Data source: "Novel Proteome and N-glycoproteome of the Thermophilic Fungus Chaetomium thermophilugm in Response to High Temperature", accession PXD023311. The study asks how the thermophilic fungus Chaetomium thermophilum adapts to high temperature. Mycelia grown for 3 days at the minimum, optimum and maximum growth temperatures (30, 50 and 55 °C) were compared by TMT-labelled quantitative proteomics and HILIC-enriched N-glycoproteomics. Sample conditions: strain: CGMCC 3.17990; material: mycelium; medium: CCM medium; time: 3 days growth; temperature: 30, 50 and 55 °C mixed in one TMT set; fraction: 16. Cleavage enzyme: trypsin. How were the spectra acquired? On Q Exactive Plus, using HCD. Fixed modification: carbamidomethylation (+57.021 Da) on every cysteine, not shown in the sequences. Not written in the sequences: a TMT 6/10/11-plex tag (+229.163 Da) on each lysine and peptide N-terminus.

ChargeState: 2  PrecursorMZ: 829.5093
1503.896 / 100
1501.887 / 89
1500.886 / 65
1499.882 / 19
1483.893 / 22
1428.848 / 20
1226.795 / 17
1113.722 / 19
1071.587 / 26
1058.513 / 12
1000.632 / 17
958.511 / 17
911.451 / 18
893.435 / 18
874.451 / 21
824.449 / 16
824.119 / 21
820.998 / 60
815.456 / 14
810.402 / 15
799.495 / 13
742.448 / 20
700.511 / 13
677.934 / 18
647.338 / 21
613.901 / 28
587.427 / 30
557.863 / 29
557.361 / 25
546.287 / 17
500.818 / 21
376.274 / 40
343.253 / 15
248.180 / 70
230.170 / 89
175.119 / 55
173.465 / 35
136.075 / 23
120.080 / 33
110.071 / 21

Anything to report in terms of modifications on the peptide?
None to report.

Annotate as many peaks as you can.
175.12 y1+
958.51 y7+
1071.59 y8+
587.43 b1+
700.51 b2+
1000.63 b4+
500.82 b4++
1113.72 b5+
557.36 b5++
1226.80 b6+
613.90 b6++
677.93 b7++
1483.89 b8+
742.45 b8++
821.00 precursor-NH3++
230.17 intact tag
557.86 b5++ isotope

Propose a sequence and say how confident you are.
1. KLWNLIQER 99%

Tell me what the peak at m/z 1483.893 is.
The signal at m/z 1483.893 corresponds to b8+, namely the first 8 residues (KLWNLIQE), charge 1+.

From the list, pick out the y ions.
y1, y7 and y8.

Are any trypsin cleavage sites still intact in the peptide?
1, located after K1.